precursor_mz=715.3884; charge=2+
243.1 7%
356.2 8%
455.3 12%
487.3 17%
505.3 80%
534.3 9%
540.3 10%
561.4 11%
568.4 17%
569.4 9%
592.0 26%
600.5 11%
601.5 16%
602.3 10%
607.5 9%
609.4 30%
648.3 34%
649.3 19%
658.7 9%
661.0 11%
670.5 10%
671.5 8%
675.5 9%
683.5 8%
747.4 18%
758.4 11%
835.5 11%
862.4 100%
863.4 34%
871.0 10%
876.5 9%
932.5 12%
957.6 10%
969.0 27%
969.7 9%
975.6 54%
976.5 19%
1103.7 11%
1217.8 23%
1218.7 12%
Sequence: LVNQIDVSDLWK (prob. 99%)
Mods: none | Calculated monoisotopic mass: 1428.7613 Da | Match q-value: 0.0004 | From protein: Dihydrolipoamide acetyltransferase (aceF, Q600F2) | Residues: 104-115 | Taxon: Mesomycoplasma hyopneumoniae | Specificity: one end was not made by the enzyme | Residues the ladder does not order: L1-V2, D9-K12
Peak identities:
243.1 7% (n/a)
356.2 8% (n/a)
455.3 12% (b4)
487.3 17% (n/a)
505.3 80% (n/a)
534.3 9% (n/a)
540.3 10% (a5)
561.4 11% (y4)
568.4 17% (b5)
569.4 9% (n/a)
592.0 26% (n/a)
600.5 11% (y10-H2O++)
601.5 16% (n/a)
602.3 10% (n/a)
607.5 9% (n/a)
609.4 30% (y10++)
648.3 34% (y5)
649.3 19% (y5 iso1)
658.7 9% (n/a)
661.0 11% (n/a)
670.5 10% (n/a)
671.5 8% (n/a)
675.5 9% (n/a)
683.5 8% (b6)
747.4 18% (y6)
758.4 11% (n/a)
835.5 11% (n/a)
862.4 100% (y7)
863.4 34% (y7 iso1)
871.0 10% (n/a)
876.5 9% (n/a)
932.5 12% (n/a)
957.6 10% (y8-H2O)
969.0 27% (n/a)
969.7 9% (n/a)
975.6 54% (y8)
976.5 19% (y8 iso1)
1103.7 11% (y9)
1217.8 23% (y10)
1218.7 12% (y10 iso1)

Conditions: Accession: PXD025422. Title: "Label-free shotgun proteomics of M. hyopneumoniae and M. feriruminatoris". Organisms in this study: Mesomycoplasma hyopneumoniae 232 and Mycoplasma feriruminatoris. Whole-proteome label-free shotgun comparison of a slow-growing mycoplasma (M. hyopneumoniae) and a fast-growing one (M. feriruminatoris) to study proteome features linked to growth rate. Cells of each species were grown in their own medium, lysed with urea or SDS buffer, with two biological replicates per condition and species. The peptides come from proteins digested with trypsin. Acquired on LTQ Orbitrap Velos with CID. Fragment tolerance: 0.5 m/z.